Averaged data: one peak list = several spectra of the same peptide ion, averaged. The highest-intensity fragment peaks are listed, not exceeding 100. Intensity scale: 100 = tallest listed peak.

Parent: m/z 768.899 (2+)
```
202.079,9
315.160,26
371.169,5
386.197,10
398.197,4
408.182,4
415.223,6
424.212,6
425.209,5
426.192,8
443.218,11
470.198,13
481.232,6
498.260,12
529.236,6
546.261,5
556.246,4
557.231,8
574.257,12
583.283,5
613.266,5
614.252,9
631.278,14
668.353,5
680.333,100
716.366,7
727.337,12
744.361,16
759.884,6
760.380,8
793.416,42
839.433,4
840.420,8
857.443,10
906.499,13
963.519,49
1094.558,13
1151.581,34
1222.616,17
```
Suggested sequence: SNLAGMGIIPLC[Carbamidomethyl]YK
Confidence in the match: secure, 99%
Modifications: carbamidomethylation on C12
Chemical formula: C68H113N17O19S2
Monoisotopic mass: 1535.7840 Da
Peaks accounted for: b2 = 202.08; b3 = 315.16; int. PLC[Carbamidomethyl] = 371.17; b4 = 386.20; a5 = 415.22; b5-H2O = 425.21; b5-NH3 = 426.19; b5 = 443.22; y3 = 470.20; a6 = 546.26; b6-H2O = 556.25; b6-NH3 = 557.23; b6 = 574.26; y4 = 583.28; b7-H2O = 613.27; b7-NH3 = 614.25; b7 = 631.28; y12++ = 668.35; y5 = 680.33; a8 = 716.37; b8-NH3 = 727.34; b8 = 744.36; precursor-H2O++ = 759.88; precursor-NH3++ = 760.38; y6 = 793.42; b9-H2O = 839.43; b9-NH3 = 840.42; b9 = 857.44; y7 = 906.50; y8 = 963.52; y9 = 1094.56; y10 = 1151.58; y11 = 1222.62

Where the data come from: Source organism: Zea mays. These are CID spectra.